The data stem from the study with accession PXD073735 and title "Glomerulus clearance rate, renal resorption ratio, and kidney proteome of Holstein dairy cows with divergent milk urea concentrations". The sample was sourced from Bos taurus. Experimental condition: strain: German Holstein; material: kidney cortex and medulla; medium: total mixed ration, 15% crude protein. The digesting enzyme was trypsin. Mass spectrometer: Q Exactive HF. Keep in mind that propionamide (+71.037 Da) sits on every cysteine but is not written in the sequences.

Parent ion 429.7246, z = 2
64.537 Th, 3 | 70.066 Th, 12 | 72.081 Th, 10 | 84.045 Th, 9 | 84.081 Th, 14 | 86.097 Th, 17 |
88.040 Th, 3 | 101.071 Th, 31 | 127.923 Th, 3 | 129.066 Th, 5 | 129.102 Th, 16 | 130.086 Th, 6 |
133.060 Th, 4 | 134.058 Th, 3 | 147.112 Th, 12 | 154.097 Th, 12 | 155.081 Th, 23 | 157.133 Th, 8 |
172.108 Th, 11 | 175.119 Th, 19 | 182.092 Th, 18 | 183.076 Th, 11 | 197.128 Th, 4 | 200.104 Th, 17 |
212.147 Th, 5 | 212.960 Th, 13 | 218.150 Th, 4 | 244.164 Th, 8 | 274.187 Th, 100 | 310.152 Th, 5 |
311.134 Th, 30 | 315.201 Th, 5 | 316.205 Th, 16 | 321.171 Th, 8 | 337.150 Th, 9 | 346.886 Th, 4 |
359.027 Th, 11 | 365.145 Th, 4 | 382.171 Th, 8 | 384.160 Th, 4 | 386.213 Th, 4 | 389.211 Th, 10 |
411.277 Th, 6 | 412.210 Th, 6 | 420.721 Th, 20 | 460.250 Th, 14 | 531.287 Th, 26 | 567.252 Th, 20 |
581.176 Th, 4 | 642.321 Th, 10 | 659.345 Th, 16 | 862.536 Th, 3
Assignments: 72.08 is Imm-V; 84.05 is Imm-Q-NH3; 88.04 is Imm-D; 101.07 is a1; 172.11 is a2; 175.12 is y1; 182.09 is b2-H2O; 183.08 is b2-NH3; 200.10 is b2; 274.19 is y2; 310.15 is b3-H2O; 311.13 is b3-NH3; 321.17 is y6-H2O^2; 382.17 is b4-NH3; 389.21 is y3; 420.72 is precursor-H2O^2; 460.25 is y4; 531.29 is y5; 567.25 is b6-H2O; 642.32 is y6-NH3; 659.35 is y6
ID: QAQAADVR
Confidence: very strong, 99%
Runners-up: -
Modified residues: none | Chemical formula: C34H59N13O13 | Error: -1.0 ppm | Explained intensity: 62% | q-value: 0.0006 | Organism: Bos taurus | Order not fixed by the main ion series: Q1-A2